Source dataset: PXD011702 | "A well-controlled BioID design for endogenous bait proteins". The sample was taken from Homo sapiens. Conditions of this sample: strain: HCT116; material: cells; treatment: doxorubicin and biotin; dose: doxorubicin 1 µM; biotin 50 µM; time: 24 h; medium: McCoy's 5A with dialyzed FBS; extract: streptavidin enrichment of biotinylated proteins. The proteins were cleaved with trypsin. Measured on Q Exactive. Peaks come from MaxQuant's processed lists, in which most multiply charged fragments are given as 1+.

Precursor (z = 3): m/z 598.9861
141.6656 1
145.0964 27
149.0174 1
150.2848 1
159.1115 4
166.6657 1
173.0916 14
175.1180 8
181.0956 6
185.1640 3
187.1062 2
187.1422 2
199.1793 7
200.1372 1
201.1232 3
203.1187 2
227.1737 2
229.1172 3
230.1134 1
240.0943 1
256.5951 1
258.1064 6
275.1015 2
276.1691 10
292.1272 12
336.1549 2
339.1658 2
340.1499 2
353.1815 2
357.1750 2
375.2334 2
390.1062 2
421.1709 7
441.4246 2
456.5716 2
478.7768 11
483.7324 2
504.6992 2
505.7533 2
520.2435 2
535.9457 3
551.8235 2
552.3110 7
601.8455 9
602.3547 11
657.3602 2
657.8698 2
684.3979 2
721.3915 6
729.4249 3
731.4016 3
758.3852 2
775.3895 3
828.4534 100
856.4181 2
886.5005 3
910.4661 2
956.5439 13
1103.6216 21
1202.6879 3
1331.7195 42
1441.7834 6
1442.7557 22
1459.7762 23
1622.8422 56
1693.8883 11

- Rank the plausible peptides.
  {"TAYQEVFKPENISLR": "99%"}

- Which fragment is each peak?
  175.12 = y1; 375.23 = y3; 602.35 = y5; 731.40 = y6; 828.45 = y7; 956.54 = y8; 478.78 = y8(2+); 1103.62 = y9; 552.31 = y9(2+); 1202.69 = y10; 601.85 = y10(2+); 1331.72 = y11; 1459.78 = y12; 1622.84 = y13; 1693.89 = y14; 173.09 = b2; 336.15 = b3; 657.36 = y11-H2O(2+); 1441.78 = y12-H2O; 1442.76 = y12-NH3; 721.39 = y12-H2O(2+); 145.10 = a2; 201.12 = internal-IS; 229.12 = internal-EV; 230.11 = internal-QE-CO; 258.11 = internal-QE; 276.17 = internal-FK; 292.13 = internal-YQ; 339.17 = internal-QEV-H2O; 357.18 = internal-QEV; 421.17 = internal-YQE